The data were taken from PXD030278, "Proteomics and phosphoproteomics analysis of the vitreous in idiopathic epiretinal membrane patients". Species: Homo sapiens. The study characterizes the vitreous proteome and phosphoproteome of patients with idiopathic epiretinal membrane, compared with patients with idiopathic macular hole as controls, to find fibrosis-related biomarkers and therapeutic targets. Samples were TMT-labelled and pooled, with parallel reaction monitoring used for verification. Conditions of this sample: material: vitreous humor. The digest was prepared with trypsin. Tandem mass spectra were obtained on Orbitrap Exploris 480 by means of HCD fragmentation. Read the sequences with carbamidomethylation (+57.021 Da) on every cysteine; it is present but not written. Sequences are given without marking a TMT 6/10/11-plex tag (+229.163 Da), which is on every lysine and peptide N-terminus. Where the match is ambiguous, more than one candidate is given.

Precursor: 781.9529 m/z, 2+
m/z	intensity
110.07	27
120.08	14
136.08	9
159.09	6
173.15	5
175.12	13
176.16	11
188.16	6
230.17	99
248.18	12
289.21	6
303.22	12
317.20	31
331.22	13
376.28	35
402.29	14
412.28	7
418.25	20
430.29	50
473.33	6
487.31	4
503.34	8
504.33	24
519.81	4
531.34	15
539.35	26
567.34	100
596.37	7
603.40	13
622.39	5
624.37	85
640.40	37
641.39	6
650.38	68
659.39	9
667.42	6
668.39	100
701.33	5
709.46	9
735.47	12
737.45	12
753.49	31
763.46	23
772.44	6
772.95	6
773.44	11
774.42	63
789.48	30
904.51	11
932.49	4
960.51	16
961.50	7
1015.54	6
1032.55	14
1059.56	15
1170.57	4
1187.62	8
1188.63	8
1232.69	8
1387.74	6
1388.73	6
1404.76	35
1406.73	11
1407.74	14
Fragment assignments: 230.17 = intact tag, 774.42 = b5, 376.28 = y1, 789.48 = y4, 504.33 = y2, 418.25 = b2, 960.51 = b6, 1059.56 = b7, 531.34 = b3, 1032.55 = y6, 331.22 = b1, 603.40 = y3, 303.22 = a1, 773.44 = p-NH3^2, 904.51 = y5, 659.39 = b4, 1232.69 = y8, 1188.63 = b8 isotope, 503.34 = a3, 1187.62 = b8, 159.09 = W immonium, 772.95 = p-H2O^2, 641.39 = b4-H2O, 1015.54 = y6-NH3, 772.44 = y4-NH3, 487.31 = y2-NH3
Peptide call: TSIQDWVQK, probability 99%
Molecular formula: C65[13C]8H117N15[15N]2O20 | Theoretical neutral mass: 1561.8870 Da | Error: +2.7 ppm | Matched intensity: 36% | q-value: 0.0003 | Protein match: Haptoglobin (HP, P00738) | Residues: 393-401 | Measured neutral mass: 1561.891 Da | Residues whose order the peaks leave open: none